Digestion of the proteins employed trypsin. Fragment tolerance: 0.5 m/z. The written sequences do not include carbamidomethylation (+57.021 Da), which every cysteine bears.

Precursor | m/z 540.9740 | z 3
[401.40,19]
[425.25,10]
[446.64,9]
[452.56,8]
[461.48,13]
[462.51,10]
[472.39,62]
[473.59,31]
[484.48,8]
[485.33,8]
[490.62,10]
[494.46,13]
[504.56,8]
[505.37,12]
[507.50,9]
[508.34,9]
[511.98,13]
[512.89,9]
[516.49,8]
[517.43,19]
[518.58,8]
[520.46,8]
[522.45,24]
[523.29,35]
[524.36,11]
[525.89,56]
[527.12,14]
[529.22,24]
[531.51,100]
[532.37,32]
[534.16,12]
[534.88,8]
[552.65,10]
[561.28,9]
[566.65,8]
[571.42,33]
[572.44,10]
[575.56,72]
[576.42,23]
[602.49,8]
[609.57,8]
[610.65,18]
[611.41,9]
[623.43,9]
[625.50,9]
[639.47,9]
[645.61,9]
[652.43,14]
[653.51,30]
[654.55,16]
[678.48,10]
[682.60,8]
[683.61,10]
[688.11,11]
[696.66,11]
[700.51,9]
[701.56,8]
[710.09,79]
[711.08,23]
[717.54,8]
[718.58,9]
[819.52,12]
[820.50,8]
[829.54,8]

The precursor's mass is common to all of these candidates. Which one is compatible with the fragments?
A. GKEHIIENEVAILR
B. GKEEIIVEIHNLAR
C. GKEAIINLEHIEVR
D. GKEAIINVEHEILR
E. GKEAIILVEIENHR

GKEHIIENEVAILR (A). Matched b and y ions stand at 13 for A, 6 for B, 6 for C, 5 for D and 4 for E.

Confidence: 99%
Marked peaks: 401.40 -> y3 | 461.48 -> b8^2 | 472.39 -> y4 | 525.89 -> b9^2 | 571.42 -> y5 | 572.44 -> y5 isotope | 575.56 -> b10^2 | 678.48 -> b6 | 682.60 -> y6-H2O | 700.51 -> y6 | 718.58 -> y12^2